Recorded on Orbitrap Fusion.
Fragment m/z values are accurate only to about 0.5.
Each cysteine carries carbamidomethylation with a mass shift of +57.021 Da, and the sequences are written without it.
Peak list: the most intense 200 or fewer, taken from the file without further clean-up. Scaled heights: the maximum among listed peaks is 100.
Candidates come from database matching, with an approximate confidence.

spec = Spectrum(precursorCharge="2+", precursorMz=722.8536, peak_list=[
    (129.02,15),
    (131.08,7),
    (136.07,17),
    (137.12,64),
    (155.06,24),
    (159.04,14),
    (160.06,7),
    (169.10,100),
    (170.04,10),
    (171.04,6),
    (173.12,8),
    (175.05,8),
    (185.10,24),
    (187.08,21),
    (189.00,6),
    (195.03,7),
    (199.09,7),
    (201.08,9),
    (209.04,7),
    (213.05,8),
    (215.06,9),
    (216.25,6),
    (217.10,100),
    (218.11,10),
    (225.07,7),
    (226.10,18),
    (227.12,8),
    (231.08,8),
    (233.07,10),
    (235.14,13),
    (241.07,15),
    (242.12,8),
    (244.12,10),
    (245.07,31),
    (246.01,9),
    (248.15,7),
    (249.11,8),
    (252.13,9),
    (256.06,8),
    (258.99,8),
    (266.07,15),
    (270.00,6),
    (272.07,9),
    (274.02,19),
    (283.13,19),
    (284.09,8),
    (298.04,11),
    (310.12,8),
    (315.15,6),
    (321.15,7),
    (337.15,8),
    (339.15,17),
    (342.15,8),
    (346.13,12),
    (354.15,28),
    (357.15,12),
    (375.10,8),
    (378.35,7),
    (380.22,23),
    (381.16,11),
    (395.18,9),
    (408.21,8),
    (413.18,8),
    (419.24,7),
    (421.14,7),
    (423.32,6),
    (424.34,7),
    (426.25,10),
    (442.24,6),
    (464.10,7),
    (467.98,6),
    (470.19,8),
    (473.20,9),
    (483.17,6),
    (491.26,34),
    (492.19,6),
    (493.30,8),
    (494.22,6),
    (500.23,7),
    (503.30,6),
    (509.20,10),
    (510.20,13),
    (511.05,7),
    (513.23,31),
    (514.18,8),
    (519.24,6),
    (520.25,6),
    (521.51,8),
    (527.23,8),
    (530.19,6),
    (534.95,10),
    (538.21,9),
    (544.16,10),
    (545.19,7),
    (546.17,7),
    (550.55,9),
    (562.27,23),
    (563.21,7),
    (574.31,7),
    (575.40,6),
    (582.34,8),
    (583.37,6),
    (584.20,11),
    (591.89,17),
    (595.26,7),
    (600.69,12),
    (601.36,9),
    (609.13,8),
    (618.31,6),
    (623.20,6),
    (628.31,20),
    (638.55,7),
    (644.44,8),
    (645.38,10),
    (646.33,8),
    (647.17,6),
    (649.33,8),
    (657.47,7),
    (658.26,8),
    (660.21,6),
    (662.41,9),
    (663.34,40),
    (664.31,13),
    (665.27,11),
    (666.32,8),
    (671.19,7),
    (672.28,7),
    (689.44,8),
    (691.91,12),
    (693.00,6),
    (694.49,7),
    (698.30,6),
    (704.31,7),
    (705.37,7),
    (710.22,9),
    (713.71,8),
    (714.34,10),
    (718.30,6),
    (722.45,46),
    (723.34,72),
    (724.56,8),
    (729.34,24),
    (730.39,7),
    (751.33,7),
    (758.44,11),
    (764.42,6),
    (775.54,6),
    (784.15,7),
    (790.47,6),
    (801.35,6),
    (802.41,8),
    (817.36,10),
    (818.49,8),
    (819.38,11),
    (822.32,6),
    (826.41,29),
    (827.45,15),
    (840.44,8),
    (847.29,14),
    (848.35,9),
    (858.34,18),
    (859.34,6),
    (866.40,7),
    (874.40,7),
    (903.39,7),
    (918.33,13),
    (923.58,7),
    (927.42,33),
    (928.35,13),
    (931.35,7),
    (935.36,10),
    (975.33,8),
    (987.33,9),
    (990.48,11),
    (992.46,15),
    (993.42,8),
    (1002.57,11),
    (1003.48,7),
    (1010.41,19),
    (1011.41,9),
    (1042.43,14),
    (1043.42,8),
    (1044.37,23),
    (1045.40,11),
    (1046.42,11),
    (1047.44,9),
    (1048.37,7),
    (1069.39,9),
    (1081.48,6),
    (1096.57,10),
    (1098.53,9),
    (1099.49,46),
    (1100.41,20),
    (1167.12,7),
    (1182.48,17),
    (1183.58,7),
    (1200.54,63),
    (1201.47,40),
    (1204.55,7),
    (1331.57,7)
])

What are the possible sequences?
{"LMTGDTYTAHAGAK(+8.01)": "99%"}

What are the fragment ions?
imm Y: 136.07
y1-H2O: 137.12
y1: 155.06
a2: 217.10
y2: 226.10
b2: 245.07
y3: 283.13
y4-NH3: 337.15
b3: 346.13
y4: 354.15
y5-H2O: 473.20
y5: 491.26
y5+i: 492.19
b5-H2O: 500.23
y6: 562.27
y6+i: 563.21
y7: 663.34
y7+i: 664.31
precursor-H2O(2+): 713.71
y8: 826.41
y8+i: 827.45
y9: 927.42
y9+i: 928.35
y10: 1042.43
y10+i: 1043.42
y11-H2O: 1081.48
y11: 1099.49
y11+i: 1100.41
y12-H2O: 1182.48
y12: 1200.54
y12+i: 1201.47
y13: 1331.57

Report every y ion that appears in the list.
y1, y2, y3, y4, y5, y6, y7, y8, y9, y10, y11, y12 and y13.